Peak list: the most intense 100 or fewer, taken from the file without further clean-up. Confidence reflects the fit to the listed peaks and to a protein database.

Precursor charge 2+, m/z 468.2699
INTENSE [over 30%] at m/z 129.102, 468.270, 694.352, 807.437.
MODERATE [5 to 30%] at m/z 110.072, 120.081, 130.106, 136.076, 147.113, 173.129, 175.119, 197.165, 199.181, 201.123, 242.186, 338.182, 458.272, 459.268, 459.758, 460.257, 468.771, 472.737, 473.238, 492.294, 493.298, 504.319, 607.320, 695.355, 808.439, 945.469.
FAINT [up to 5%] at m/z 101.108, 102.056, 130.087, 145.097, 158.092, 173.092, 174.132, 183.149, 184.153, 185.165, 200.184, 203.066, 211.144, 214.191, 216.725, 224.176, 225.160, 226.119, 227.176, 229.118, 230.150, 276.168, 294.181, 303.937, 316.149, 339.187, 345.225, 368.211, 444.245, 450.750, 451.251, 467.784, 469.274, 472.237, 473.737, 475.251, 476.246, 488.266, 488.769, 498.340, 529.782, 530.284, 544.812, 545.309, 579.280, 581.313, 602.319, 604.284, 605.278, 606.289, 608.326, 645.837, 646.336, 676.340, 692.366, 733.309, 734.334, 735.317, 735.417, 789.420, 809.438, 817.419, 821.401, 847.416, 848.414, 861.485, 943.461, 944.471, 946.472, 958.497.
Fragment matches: 175.12: y1 | 345.23: y3 | 492.29: y4 | 607.32: y5 | 694.35: y6 | 807.44: y7 | 242.19: b2 | 444.25: b4 | 158.09: y1-NH3 | 676.34: y6-H2O | 789.42: y7-H2O | 224.18: b2-H2O | 225.16: b2-NH3 | 101.11: a1 | 214.19: a2 | 459.27: prec-H2O++ | 459.76: prec-NH3++ | 468.27: prec++ | 316.15: int LSD | 120.08: imm F | 460.26: prec-NH3++ 13C | 468.77: prec++ 13C | 469.27: prec++ 13C2 | 493.30: y4 13C | 608.33: y5 13C | 695.36: y6 13C | 808.44: y7 13C | 809.44: y7 13C2
Peptide: KLSDFGIR
Confidence in the match: 0.99
Elemental formula: C42H70N12O12; Calculated monoisotopic mass: 934.5236 Da; Mass error: +1.7 ppm; Matched intensity: 49%; Backbone bonds with an ion: 6 of 7; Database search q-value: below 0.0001; Protein match: SUMO-activating enzyme subunit 2 (Uba2, Q9Z1F9); Taxon: Mus musculus

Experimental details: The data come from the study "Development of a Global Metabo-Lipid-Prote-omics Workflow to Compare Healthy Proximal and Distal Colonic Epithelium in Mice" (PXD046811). The biological source of the sample is Mus musculus. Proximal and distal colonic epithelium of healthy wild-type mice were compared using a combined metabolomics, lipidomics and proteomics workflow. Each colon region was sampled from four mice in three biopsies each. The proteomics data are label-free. The digestion used trypsin. The instrument was Q Exactive HF-X, and the fragmentation method was HCD.